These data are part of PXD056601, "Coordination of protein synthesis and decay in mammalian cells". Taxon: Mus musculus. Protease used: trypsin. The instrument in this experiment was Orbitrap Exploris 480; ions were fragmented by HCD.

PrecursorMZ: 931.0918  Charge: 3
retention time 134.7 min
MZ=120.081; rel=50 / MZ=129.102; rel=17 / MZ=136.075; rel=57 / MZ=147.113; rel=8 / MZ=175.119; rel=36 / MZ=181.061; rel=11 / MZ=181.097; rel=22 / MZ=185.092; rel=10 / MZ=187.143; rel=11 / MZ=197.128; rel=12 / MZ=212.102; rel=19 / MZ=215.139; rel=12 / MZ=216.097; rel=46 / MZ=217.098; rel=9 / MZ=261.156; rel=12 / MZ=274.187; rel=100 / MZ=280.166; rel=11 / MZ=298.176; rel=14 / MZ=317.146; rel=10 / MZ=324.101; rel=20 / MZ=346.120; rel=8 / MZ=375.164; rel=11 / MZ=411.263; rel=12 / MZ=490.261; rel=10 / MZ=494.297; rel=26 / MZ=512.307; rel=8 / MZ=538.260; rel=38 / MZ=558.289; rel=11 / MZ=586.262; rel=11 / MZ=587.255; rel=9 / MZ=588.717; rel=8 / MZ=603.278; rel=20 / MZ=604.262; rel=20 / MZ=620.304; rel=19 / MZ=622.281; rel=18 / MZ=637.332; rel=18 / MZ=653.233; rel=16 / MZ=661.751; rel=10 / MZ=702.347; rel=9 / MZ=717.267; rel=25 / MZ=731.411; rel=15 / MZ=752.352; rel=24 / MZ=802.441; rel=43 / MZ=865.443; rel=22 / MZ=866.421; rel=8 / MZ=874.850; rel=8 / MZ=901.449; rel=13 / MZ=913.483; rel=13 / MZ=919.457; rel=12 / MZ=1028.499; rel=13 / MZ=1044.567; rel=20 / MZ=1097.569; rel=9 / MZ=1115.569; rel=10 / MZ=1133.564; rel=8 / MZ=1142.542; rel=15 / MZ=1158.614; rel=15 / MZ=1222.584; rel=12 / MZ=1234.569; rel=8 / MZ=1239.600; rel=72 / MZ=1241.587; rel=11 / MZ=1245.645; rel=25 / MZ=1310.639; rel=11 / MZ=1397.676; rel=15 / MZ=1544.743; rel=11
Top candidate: YC(cam)GQLQM(ox)IQEQISNLEAQITDVR with a calcium ion in place of two protons (+37.947 Da); the site is not settled
ID confidence: 0.40
Measured neutral mass: 2790.254 Da
Peak labels:
175.12,y1 +R
274.19,y2 +V
490.26,y4 +TD
731.41,y6 +QI
802.44,y7 +A
1044.57,y9 +LE
1158.61,y10 +N
1245.65,y11 +S
324.10,b2 +YC(cam)
913.48,y8-H2O
604.26,b5-H2O
346.12,int C(cam)GQ
136.08,imm Y